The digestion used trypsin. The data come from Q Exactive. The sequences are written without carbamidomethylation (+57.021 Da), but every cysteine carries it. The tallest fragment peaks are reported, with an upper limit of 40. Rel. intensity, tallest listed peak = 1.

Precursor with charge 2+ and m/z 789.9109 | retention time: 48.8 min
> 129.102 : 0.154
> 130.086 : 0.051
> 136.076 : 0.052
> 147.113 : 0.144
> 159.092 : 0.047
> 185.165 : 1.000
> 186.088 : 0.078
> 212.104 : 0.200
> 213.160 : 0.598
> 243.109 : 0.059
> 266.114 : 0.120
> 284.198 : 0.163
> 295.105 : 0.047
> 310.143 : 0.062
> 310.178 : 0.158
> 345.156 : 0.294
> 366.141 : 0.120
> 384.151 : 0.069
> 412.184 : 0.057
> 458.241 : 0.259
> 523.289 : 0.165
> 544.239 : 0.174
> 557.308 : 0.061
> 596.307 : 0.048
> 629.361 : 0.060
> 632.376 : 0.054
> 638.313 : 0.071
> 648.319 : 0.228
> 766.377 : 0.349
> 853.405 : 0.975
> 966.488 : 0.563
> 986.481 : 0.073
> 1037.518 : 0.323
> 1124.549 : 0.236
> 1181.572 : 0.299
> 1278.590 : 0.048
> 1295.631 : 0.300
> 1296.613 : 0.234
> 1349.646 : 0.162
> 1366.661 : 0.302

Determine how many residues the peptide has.
The peptide is 16 residues long.

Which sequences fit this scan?
#1 VIANGSAISGADNVYK: 99%

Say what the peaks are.
129.102 is y1-H2O | 130.086 is y1-NH3 | 136.076 is immonium Y | 147.113 is y1 | 185.165 is a2 | 186.088 is internal AN | 213.160 is b2 | 243.109 is internal ANG | 284.198 is b3 | 310.178 is y2 | 523.289 is y4 | 596.307 is b7-NH3 | 638.313 is y5 | 648.319 is y13++ | 766.377 is y7 | 853.405 is y8 | 966.488 is y9 | 1037.518 is y10 | 1124.549 is y11 | 1181.572 is y12 | 1278.590 is y13-NH3 | 1295.631 is y13 | 1349.646 is y14-NH3 | 1366.661 is y14